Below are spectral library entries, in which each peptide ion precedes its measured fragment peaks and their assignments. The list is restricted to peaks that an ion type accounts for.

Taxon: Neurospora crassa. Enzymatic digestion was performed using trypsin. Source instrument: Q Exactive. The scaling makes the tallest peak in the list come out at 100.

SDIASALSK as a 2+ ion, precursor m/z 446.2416
129.102 84 y1-H2O,
130.086 51 y1-NH3,
147.113 100 y1,
175.071 19 a2,
201.124 21 y4-NH3++,
203.067 19 b2,
234.145 30 y2,
505.299 24 y5,
576.336 41 y6
Probability: 0.99

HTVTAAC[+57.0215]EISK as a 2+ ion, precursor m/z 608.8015
102.056 7 imm E,
110.071 100 imm H,
129.102 53 y1-H2O,
130.087 10 y1-NH3,
133.043 4 imm C(cam),
147.113 18 y1,
211.119 4 a2,
216.135 8 y2-H2O,
221.104 4 b2-H2O,
234.144 25 y2,
239.114 28 b2,
290.080 7 int. C[+57.0215]E,
347.229 7 y3,
563.298 4 b6-H2O,
599.795 11 parent-H2O++,
636.299 4 y5,
852.366 11 b8-H2O,
870.373 9 b8,
978.487 7 y9,
1079.530 4 y10
Probability: 0.99